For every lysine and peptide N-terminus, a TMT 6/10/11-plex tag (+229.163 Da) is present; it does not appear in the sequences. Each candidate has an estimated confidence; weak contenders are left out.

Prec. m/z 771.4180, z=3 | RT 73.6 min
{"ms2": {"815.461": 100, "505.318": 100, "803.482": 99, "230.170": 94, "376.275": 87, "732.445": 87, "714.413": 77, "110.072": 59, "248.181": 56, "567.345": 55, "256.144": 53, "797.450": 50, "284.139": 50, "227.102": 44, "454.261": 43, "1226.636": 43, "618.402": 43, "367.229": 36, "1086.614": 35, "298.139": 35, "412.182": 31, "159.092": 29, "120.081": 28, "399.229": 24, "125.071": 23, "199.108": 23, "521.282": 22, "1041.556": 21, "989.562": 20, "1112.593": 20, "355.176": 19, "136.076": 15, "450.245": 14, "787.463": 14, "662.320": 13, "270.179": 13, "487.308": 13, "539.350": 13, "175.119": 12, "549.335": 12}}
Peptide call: HSIFTPEANPWANLEK (high)
Protein: Plasminogen (PLG, P80010) | Position in protein: 41-56 | Residues whose order the peaks leave open: P6-E7
Peak labels:
ion	m/z
y1	376.275
y2	505.318
y3	618.402
y4	732.445
y5	803.482
y6	989.562
y7	1086.614
b1	367.229
b2	454.261
b3	567.345
b4	714.413
b5	815.461
b7	1041.556
b7^2+	521.282
b8	1112.593
b9	1226.636
y2-H2O	487.308
b3-H2O	549.335
b5-H2O	797.450
b5-H2O^2+	399.229
a3	539.350
a5	787.463
int. TP	199.108
int. PE	227.102
int. PW-CO	256.144
int. PW	284.139
int. PEA	298.139
int. PWA	355.176
int. PEAN	412.182
immonium H	110.072
immonium F	120.081
immonium W	159.092
intact tag	230.170

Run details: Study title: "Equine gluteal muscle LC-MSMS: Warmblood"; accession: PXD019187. Species sampled: Equus caballus. Sample conditions: strain: Warmblood; material: gluteus medius muscle; mixed groups: myofibrillar myopathy and control horses in one TMT10 set; extract: RIPA buffer protein extract, tryptic peptides. Digestion protease: trypsin. Acquired on Q Exactive HF.